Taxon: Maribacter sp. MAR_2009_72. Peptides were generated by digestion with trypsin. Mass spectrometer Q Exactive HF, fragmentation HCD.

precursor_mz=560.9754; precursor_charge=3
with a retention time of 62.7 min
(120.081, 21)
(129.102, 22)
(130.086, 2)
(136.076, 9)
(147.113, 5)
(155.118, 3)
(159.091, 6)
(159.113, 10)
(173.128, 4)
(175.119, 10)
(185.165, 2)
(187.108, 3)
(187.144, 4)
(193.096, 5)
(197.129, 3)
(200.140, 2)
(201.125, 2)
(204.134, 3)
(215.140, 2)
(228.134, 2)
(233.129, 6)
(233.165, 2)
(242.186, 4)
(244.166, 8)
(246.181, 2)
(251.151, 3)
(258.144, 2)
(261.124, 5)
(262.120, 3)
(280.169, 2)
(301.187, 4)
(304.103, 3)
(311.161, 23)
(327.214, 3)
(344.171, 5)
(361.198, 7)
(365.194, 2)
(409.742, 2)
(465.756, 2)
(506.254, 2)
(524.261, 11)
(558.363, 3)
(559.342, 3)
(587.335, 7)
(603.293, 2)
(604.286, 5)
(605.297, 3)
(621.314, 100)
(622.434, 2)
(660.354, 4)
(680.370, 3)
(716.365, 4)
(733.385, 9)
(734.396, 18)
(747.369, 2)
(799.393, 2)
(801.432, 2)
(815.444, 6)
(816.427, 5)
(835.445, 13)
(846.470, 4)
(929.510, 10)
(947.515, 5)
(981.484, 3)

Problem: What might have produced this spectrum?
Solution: IKETFNLTIPYWR
Estimated probability: 98%
Other contenders: none found

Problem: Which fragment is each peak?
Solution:
120.081 → immonium F
136.076 → immonium Y
159.091 → immonium W
175.119 → y1
187.144 → int(LT-CO)
197.129 → int(LT-H2O)
200.140 → int(NL-CO)
215.140 → int(LT)
228.134 → int(NL)
233.129 → int(PY-CO)
242.186 → b2
258.144 → int(KE)
261.124 → int(PY)
262.120 → int(FN)
311.161 → y4++
344.171 → y2-NH3
361.198 → y2
506.254 → y3-H2O
524.261 → y3
604.286 → y4-NH3
621.314 → y4
716.365 → b6-NH3
733.385 → b6
734.396 → y5
835.445 → y6
846.470 → b7
929.510 → b8-H2O
947.515 → b8

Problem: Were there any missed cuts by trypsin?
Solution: 1 (after K2).